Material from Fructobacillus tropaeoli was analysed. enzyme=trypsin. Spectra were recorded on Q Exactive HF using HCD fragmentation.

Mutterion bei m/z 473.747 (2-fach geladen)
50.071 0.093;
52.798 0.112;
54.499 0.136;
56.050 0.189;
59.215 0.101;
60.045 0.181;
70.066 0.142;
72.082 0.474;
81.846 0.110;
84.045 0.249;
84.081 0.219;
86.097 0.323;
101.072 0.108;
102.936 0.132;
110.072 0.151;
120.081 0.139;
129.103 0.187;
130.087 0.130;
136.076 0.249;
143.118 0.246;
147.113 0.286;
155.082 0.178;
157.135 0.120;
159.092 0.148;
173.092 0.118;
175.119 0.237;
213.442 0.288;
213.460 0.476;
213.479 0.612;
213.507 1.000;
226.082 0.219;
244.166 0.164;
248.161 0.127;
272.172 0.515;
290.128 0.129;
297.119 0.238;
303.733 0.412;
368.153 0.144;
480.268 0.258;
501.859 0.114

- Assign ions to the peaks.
  175.119 y1
272.172 y2
480.268 y4
226.082 b2
297.119 b3
368.153 b4
84.045 a1
70.066 imm P
72.082 imm V
101.072 imm Q
110.072 imm H

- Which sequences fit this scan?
  1. (pyro)-QNAAVHAPR: high

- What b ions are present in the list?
  b2, b3 and b4.

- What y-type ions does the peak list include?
  y1, y2 and y4.